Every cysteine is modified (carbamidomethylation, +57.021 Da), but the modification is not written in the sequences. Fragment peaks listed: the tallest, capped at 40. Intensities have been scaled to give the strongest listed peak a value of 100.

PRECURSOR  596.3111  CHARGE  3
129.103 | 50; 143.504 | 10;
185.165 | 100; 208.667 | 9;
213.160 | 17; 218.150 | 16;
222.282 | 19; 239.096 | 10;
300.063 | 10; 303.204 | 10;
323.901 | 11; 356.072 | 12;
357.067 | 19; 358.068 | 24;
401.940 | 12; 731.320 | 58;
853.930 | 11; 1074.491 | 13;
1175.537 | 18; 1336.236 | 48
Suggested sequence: VLAGGTLTGTGKPGDDEAK
How sure: fairly high
PTMs: none
Calculated monoisotopic mass: 1785.9109 Da
Precursor mass error: +0.3 ppm
Matched intensity: 57%
Cleavages seen: 5 of 18
From protein: cysteine--tRNA ligase (BJF96_g6768, A0A2J8CUM2)
Measured neutral mass: 1785.911 Da
Order not shown by the fragments: V1-L2, A3-L7, G9-K12, P13-E17, A18-K19
Peak assignments: {"185.165": "a2", "731.320": "y7", "129.103": "y1-H2O", "1175.537": "y12", "213.160": "b2", "218.150": "y2", "1074.491": "y11"}

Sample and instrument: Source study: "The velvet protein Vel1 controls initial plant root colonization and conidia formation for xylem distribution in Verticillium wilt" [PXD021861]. The origin of the sample is Verticillium dahliae JR2. Recorded for this sample: strain: JR2; material: mycelium; medium: potato dextrose medium; time: 72 h growth; extract: GFP-Trap affinity pull-down. Proteins were digested with trypsin. The instrument in this experiment was Q Exactive HF. These are deconvoluted peaks, so an ion of higher charge, the precursor included, can appear at its 1+ m/z.